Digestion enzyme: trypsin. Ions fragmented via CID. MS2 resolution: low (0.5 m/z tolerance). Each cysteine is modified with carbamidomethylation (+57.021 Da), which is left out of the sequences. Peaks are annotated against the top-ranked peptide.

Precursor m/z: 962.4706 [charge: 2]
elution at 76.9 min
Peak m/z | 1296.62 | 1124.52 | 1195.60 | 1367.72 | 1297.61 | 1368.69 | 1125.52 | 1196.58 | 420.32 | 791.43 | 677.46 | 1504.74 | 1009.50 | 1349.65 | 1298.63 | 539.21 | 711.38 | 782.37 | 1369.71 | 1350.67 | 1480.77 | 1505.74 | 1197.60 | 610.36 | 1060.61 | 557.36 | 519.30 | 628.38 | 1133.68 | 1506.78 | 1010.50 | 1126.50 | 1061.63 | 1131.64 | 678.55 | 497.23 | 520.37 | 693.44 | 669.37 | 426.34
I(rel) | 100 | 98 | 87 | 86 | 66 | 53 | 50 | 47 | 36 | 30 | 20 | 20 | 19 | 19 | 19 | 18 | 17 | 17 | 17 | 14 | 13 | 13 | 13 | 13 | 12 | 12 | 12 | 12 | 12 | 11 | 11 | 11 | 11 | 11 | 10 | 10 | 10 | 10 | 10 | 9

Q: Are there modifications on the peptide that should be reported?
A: Yes, the following: oxidation on M11.

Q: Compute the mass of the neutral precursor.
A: 1922.927 Da, which is the difference m/z − 1.00728 multiplied by 2.

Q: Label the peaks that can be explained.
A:
y13 1296.62
y11 1124.52
y12 1195.60
y14 1367.72
y13 13C 1297.61
y14 13C 1368.69
y11 13C 1125.52
y12 13C 1196.58
y4 420.32
y8 791.43
y7 677.46
b16 1504.74
y10 1009.50
y14-H2O 1349.65
b6-H2O 539.21
b8-H2O 711.38
b9-H2O 782.37
y15 1480.77
b16 13C 1505.74
b7-H2O 610.36
b6 557.36
y5 519.30
b7 628.38
b12 1133.68
y10 13C 1010.50
y7 13C 678.55
b5-H2O 426.34

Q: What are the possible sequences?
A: IADGSIATADM[Oxidation]ANSAVTTAK
Probability: 99%

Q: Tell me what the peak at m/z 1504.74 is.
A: The ion observed at m/z 1504.74 is b16. It represents the first 16 residues (IADGSIATADMANSAV), charge 1+.

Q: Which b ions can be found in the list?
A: b6, b7, b12 and b16.

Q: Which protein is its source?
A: Cell wall surface anchor family protein (Bd2872, Q6MJA9, Bdellovibrio bacteriovorus), residues 412 to 431.